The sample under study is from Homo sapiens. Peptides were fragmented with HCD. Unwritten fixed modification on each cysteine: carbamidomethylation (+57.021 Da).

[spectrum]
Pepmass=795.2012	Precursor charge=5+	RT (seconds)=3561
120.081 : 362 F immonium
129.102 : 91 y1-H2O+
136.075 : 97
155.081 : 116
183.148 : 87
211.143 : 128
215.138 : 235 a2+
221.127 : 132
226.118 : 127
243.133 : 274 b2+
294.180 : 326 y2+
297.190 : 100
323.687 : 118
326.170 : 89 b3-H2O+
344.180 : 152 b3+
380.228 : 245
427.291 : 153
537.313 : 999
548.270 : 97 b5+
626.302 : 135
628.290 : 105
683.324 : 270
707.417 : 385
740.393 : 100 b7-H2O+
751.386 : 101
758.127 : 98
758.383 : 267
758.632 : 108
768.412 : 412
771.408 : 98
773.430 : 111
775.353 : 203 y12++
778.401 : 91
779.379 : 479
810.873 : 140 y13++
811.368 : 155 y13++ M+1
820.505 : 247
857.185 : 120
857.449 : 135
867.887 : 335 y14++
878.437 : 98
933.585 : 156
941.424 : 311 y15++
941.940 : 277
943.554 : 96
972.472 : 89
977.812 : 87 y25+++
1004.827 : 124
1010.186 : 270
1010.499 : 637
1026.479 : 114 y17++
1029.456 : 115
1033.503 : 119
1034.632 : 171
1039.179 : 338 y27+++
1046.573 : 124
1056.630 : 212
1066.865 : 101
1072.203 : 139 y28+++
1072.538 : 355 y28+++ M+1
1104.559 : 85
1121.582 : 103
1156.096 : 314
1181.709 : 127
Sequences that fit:
1) LETFGPLVSPPIRPSLSEGLFNAFDENRDNHIDFK - fairly confident, 90%
Mods: none
Formula: C180H271N47O55
Calculated mass: 3970.9854 Da
Share of listed intensity explained: 31%
Organism: Homo sapiens
Measured neutral mass: 3970.970 Da
Order taken from the database: L1-E2, F4-G5, P6-L7, S9-P10, P11-E18, G19-L20, F24-D33, F34-K35